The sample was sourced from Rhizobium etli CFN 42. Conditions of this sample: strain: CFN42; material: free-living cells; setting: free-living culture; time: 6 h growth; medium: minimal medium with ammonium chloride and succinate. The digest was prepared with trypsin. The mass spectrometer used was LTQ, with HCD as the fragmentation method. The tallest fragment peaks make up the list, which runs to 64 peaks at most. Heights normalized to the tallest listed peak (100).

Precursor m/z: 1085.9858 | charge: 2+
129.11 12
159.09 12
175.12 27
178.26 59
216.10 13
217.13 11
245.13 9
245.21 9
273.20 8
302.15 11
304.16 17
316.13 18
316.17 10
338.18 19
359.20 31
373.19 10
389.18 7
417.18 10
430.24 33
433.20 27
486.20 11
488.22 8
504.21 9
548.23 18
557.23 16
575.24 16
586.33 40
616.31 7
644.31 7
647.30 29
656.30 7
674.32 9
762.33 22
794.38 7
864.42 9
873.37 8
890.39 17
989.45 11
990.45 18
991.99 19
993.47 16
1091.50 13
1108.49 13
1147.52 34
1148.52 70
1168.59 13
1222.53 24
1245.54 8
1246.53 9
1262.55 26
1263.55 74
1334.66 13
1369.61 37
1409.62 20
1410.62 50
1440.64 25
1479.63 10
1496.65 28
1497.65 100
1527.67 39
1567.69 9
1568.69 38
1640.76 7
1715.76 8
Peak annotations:
175.12	y1 +R
359.20	y3 +PS
430.24	y4 +A
586.33	y6 +GV
864.42	y8 +YD
993.47	y9 +E
1108.49	y10 +D
1222.53	y11 +N
1369.61	y12 +F
1440.64	y13 +A
1527.67	y14 +S
1640.76	y15 +L
316.13	b2 +WE
417.18	b3 +T
389.18	a3
159.09	imm W
Assignment: WETNLSAFNDEYDGVAPSR
Match confidence: high
Modifications: none
Elemental formula: C95H135N25O34
Error: -1.5 ppm
Matched intensity: 26%
Bonds covered: 14 of 18
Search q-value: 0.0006
Protein match: Hypothetical conserved protein (RHE_CH00430, Q2KD34)
Organism: Rhizobium etli
Precursor neutral mass: 2169.957 Da